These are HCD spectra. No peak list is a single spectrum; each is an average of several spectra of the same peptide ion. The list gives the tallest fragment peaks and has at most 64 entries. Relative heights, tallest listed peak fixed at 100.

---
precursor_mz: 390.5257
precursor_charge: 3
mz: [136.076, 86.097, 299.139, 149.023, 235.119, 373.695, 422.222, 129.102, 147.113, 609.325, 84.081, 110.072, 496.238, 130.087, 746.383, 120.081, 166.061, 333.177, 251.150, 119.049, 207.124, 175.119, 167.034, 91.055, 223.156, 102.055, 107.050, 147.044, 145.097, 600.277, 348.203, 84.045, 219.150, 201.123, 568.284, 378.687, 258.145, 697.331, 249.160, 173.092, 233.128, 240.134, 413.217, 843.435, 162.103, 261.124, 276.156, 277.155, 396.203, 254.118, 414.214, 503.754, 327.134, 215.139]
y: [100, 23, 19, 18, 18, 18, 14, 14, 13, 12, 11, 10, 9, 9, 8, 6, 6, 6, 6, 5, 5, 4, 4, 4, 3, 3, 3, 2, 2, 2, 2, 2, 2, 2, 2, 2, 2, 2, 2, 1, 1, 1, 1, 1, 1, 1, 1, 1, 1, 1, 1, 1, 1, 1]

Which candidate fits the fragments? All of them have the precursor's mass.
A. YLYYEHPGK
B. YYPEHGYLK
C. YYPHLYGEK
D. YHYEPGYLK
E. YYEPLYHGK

Select C (YYPHLYGEK).

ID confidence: secure
What each peak is: 84.05 Imm-E-H2O | 84.08 Imm-K-NH3 | 86.10 Imm-L/I | 102.06 Imm-E | 110.07 Imm-H | 129.10 y1-H2O | 130.09 y1-NH3 | 136.08 Imm-Y | 147.11 y1 | 207.12 internal PH-CO | 223.16 internal HL-CO | 233.13 internal YP-CO | 235.12 internal PH | 249.16 internal LY-CO | 251.15 internal HL | 258.15 y2-H2O | 261.12 internal YP | 276.16 y2 | 277.16 internal LY | 299.14 a2 | 327.13 b2 | 333.18 y3 | 348.20 internal PHL | 373.70 y6++ | 413.22 y7-H2O++ | 414.21 internal HLY | 422.22 y7++ | 496.24 y4 | 503.75 y8++ | 568.28 internal PHLYG | 609.33 y5 | 697.33 internal PHLYGE | 746.38 y6 | 843.44 y7